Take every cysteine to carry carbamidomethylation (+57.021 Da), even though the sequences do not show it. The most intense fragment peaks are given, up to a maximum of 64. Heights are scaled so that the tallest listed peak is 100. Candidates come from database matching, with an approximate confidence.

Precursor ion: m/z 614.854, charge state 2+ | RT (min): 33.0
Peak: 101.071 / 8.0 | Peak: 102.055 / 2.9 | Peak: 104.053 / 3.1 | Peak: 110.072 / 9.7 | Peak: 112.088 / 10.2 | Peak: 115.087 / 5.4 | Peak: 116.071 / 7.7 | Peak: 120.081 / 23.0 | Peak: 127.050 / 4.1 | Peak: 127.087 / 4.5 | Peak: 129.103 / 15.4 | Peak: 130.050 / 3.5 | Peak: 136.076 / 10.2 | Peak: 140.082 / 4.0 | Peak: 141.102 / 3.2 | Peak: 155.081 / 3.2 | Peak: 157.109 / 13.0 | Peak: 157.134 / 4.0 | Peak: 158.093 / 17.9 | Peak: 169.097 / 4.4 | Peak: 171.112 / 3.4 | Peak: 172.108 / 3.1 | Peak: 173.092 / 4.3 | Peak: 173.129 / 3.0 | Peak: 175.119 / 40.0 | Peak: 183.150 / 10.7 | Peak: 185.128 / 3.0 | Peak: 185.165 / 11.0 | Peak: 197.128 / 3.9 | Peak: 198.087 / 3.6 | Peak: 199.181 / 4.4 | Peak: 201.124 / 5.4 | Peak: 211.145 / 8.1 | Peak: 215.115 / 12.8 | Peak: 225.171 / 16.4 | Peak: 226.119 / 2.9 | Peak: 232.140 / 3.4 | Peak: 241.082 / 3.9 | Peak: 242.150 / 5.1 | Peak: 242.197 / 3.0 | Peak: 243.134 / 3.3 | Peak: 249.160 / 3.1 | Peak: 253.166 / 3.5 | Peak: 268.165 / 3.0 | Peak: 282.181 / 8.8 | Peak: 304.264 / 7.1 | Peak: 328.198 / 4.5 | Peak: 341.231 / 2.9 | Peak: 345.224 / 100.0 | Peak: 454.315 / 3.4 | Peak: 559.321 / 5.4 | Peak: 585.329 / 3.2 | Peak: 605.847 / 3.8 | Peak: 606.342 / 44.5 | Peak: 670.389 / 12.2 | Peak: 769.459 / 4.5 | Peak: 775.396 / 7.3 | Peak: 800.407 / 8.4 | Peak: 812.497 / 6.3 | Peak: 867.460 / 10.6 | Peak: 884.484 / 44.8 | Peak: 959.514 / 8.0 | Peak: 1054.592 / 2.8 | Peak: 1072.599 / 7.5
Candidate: RLAISEVDLGR (confident, 99%)
PTMs: none; Share of listed intensity explained: 63%; Measured neutral mass: 1227.693 Da; Stretches of unproven order: S5-E6
Assignments: 175.119 [y1 +R], 232.140 [y2 +G], 345.224 [y3 +L], 559.321 [y5 +VD], 775.396 [y7 +SE], 959.514 [y9 +AI], 1072.599 [y10 +L], 341.231 [b3 +RLA], 454.315 [b4 +I], 670.389 [b6 +SE], 769.459 [b7 +V], 884.484 [b8 +D], 1054.592 [b10 +LG], 157.109 [y1-H2O], 158.093 [y1-NH3], 215.115 [y2-NH3], 328.198 [y3-NH3], 253.166 [b2-NH3], 867.460 [b8-NH3], 242.197 [a2], 605.847 [precursor-H2O^2+], 606.342 [precursor-NH3^2+], 157.134 [int(LA-CO)], 171.112 [int(LG)], 173.129 [int(IS-CO)], 185.128 [int(LA)], 201.124 [int(IS)], 102.055 [E immonium], 112.088 [R-NH3 immonium]

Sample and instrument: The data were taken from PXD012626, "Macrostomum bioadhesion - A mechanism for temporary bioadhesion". The specimen is from Macrostomum lignano. Cleaved with trypsin. For these measurements the instrument was Q Exactive and fragmentation was done by HCD.